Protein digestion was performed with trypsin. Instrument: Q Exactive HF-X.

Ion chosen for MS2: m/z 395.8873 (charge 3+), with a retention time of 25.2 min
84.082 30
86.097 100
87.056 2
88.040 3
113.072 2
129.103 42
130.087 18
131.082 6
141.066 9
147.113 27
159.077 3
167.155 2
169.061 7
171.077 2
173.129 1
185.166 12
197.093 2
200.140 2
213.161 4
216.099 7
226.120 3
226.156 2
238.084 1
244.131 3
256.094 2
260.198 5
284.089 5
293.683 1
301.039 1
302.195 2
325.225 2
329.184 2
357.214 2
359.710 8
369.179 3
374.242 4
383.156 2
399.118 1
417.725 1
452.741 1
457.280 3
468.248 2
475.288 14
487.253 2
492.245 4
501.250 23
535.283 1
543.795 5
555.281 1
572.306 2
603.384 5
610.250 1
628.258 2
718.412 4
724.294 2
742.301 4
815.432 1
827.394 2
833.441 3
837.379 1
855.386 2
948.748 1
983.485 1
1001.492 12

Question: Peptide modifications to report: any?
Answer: Yes, list dehydration on S3.

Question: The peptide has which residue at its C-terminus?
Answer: K, lysine.

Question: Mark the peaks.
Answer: L/I immonium (86.097) | y1-H2O (129.103) | K-NH3 immonium (84.082) | y1 (147.113) | y1-NH3 (130.087) | y4 (475.288) | a2 (185.166) | S[-18.0106]A internal (141.066) | y6++ (359.710) | TN internal (216.099) | y2 (260.198) | y5 (603.384) | y10++ (543.795) | b2 (213.161) | y6 (718.412) | y3 (374.242) | y7 (833.441) | LS[-18.0106]AD internal (369.179) | DK internal (244.131) | y4-H2O (457.280) | D immonium (88.040) | b5 (468.248) | S[-18.0106]A-CO internal (113.072) | y5++ (302.195) | TNI internal (329.184) | y9++ (487.253) | S[-18.0106]AD internal (256.094) | N immonium (87.056) | y3-NH3 (357.214) | y7-H2O (815.432) | y10-NH3++ (535.283) | y8++ (452.741) | S[-18.0106]AD-H2O internal (238.084) | y5-NH3++ (293.683)

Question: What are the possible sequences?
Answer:
  VLS[-18.0106]ADDKTNIK (high)

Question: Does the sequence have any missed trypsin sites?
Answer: The peptide has 1, after K7.

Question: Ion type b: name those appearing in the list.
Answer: b2 and b5.

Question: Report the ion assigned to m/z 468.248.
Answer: The peak at m/z 468.248 comes from b5, that is, the first 5 residues (VLSAD), charge 1+.

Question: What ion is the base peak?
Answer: That peak, m/z 86.097, is L/I immonium: the immonium ion of leucine or isoleucine.